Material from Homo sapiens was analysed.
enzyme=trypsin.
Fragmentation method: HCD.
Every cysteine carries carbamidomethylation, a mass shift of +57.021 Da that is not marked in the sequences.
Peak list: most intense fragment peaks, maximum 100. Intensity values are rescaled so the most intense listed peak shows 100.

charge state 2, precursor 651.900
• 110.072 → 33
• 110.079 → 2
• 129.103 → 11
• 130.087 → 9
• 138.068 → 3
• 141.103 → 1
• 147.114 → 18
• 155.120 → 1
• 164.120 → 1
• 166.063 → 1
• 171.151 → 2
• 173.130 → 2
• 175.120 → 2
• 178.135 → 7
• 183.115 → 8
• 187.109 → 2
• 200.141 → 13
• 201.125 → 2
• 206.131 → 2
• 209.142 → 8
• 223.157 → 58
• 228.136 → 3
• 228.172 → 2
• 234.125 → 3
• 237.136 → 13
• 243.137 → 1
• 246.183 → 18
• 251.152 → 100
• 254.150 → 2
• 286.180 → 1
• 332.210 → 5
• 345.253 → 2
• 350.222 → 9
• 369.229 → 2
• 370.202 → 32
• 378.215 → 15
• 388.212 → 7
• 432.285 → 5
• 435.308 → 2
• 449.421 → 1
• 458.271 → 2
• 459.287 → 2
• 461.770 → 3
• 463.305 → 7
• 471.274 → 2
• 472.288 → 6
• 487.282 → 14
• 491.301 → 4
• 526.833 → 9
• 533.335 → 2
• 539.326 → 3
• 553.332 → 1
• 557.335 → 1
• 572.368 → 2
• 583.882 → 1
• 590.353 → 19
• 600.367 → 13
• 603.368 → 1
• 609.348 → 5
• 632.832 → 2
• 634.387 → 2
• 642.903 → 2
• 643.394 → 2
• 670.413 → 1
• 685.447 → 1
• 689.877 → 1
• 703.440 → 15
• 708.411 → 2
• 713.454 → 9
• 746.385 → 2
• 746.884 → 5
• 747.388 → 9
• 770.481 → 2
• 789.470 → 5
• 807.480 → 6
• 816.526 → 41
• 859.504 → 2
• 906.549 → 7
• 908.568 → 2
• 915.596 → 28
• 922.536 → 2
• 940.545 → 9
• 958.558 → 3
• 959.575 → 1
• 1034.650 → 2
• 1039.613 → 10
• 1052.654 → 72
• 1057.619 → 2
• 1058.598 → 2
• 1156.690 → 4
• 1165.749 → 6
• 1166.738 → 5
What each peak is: 147.114 y1; 246.183 y2; 345.253 y3; 432.285 y4; 533.335 y5; 590.353 y6; 703.440 y7; 816.526 y8; 915.596 y9; 1052.654 y10; 526.833 y10^2; 1165.749 y11; 251.152 b2; 388.212 b3; 487.282 b4; 600.367 b5; 713.454 b6; 770.481 b7; 958.558 b9; 1057.619 b10; 1156.690 b11; 129.103 y1-H2O; 130.087 y1-NH3; 228.172 y2-H2O; 1034.650 y10-H2O; 370.202 b3-H2O; 940.545 b9-H2O; 1039.613 b10-H2O; 223.157 a2; 459.287 a4; 572.368 a5; 642.903 precursor-H2O^2; 643.394 precursor-NH3^2; 187.109 int. SV; 209.142 int. HV-CO; 237.136 int. HV; 286.180 int. SVV; 350.222 int. LHV; 463.305 int. LHVL; 110.072 H immonium
Top candidate: HLHVLIGTSVVK
Probability correct: 0.99
Runners-up: -
Elemental formula: C60H103N17O15 | Monoisotopic mass: 1301.7820 Da | Intensity explained: 78% | Observed mass: 1301.785 Da | Order taken from the database: none